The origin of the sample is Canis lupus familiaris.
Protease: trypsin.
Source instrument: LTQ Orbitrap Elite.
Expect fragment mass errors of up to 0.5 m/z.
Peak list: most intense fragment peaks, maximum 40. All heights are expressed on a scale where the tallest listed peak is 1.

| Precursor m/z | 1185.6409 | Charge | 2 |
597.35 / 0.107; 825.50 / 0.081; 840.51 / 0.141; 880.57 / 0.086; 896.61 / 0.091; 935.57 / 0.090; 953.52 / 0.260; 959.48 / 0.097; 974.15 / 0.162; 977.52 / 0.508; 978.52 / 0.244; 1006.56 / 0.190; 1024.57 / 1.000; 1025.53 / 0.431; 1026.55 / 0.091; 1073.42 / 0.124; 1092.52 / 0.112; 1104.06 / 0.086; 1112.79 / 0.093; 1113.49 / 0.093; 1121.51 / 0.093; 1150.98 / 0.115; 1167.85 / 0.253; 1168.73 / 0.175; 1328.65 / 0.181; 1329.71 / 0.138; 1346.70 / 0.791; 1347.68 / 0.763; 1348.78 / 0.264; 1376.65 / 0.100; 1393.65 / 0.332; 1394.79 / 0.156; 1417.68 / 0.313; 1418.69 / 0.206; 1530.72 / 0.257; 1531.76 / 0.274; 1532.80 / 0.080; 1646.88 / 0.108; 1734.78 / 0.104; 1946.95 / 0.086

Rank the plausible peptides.
KPEELKDLAPGTNPPFLVYNK
Confidence: firm
Close rivals: nothing close

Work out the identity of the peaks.
  1024.57 b9
  1346.70 y12
  1347.68 y12 isotope
  977.52 y8
  1025.53 b9 isotope
  1393.65 b13
  1417.68 y13
  1531.76 y14 isotope
  953.52 b8
  1530.72 y14
  978.52 y8 isotope
  1418.69 y13 isotope
  1006.56 b9-18
  1328.65 y12-18
  974.15 b18(2+)
  1394.79 b13 isotope
  840.51 b7
  1073.42 y19(2+) or y9-18
  597.35 b5
  1734.78 b16
  1376.65 b13-17
  959.48 y8-18
  1121.51 b10
  1112.79 b20(2+) or y20-18(2+)
  935.57 b8-18
  880.57 y7
  1946.95 b18

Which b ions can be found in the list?
b5, b7, b8, b9, b10, b13, b16 and b18.